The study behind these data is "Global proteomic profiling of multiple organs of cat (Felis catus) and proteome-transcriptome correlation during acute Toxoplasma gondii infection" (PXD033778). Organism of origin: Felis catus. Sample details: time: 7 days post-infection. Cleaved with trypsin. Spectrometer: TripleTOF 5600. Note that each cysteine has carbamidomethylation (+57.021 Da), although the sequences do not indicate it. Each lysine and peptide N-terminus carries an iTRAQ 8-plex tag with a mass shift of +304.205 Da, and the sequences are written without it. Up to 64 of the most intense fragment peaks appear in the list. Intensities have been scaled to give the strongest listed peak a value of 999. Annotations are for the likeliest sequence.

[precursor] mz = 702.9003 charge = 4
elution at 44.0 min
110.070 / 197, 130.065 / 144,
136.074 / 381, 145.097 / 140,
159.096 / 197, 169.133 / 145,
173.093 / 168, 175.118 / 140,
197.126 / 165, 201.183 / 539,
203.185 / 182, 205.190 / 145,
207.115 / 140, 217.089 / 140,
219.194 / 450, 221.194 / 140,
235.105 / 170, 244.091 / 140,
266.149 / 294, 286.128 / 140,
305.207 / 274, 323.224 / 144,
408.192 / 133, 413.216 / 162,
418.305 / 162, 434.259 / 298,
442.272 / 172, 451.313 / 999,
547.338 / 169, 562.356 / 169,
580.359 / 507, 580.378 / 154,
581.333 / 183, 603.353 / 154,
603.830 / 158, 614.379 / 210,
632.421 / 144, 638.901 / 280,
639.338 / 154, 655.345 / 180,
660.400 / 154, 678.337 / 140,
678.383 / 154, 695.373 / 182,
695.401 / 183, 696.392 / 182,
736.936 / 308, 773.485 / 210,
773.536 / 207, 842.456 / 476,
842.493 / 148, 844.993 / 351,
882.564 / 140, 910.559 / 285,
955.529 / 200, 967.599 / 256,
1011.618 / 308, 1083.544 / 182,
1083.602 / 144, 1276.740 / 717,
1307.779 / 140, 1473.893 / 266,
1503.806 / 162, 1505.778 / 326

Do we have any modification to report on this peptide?
Nope.

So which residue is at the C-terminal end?
Lysine, i.e. K.

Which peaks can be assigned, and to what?
451.313 [y1 +K], 580.359 [y2 +E], 695.401 [y3 +D], 842.456 [y4 +F], 955.529 [y5 +L], 434.259 [b1 +E], 547.338 [b2 +L], 910.559 [b5 +ILH], 1011.618 [b6 +T], 603.353 [b8^2+ +PP], 1276.740 [b9 +A], 736.936 [b11^2+ +PV], 562.356 [y2-H2O], 413.216 [y4-NH3^2+], 844.993 [b13-H2O^2+], 632.421 [a3], 882.564 [a5], 266.149 [internal-PPA], 110.070 [imm. H]

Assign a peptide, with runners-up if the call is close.
ELILHTPPAPVFSFLFDEK
Probability: 99%

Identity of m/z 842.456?
m/z 842.456 is labelled y4, which refers to the last 4 residues (FDEK), charge 1+.

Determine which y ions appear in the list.
y1, y2, y3, y4 and y5.

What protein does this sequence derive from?
RING-type E3 ubiquitin transferase (TRIM36, A0ABI7Z792), residues 720 to 738.

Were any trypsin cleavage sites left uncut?
None.